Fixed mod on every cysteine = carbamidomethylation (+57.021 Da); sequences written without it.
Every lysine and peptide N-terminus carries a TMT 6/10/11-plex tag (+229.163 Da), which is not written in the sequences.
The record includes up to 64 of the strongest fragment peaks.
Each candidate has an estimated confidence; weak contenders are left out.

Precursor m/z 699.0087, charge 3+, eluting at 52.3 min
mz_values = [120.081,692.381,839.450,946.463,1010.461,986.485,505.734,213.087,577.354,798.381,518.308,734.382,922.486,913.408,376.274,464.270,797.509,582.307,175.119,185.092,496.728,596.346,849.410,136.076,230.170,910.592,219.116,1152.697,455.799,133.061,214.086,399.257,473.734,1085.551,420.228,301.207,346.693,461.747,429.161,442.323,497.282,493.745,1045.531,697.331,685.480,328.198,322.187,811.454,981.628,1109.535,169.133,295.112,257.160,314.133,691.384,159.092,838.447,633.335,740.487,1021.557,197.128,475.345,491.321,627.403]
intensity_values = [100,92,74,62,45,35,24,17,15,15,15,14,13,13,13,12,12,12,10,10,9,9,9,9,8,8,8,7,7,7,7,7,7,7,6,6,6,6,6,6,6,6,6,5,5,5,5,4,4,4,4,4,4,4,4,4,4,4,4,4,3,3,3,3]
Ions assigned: 175.119 is y1+ +R, 322.187 is y2+ +F, 582.307 is y4+ +LM[Oxidation], 697.331 is y5+ +D, 798.381 is y6+ +T, 913.408 is y7+ +D, 1010.461 is y8+ +P, 505.734 is y8++, 1109.535 is y9+ +V, 301.207 is b1+ +A, 464.270 is b2+ +Y, 577.354 is b3+ +I, 692.381 is b4+ +D, 839.450 is b5+ +F, 986.485 is b6+ +M[Oxidation], 1085.551 is b7+ +V, 518.308 is y4-CH4SO+, 633.335 is y5-CH4SO+, 734.382 is y6-CH4SO+, 849.410 is y7-CH4SO+, 946.463 is y8-CH4SO+, 473.734 is y8-CH4SO++, 496.728 is y8-H2O++, 1045.531 is y9-CH4SO+, 922.486 is b6-CH4SO+, 1021.557 is b7-CH4SO+, 811.454 is a5+, 169.133 is internal VP-CO, 185.092 is internal PD-CO, 197.128 is internal VP, 213.087 is internal PD, 295.112 is internal FM[Oxidation], 314.133 is internal PDT, 429.161 is internal PDTD, 120.081 is immonium F, 136.076 is immonium Y, 230.170 is intact tag
Peptide call: AYIDFM[Oxidation]VPDTDLM[Oxidation]FR
Confidence: 0.99
Share of listed intensity explained: 81%
Protein match: Outer membrane homotrimeric porin (DQK91_00960, A0A6P1ZL49)
Protein positions: 114-128
Measured neutral mass: 2094.004 Da
Stretches of unproven order: L12-M13

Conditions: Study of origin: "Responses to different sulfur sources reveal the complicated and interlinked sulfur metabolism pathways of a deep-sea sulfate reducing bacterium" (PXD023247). Sample species: Oceanidesulfovibrio marinus. Peptides were generated by digestion with trypsin. MS2 spectra: HCD, acquired on Q Exactive Plus.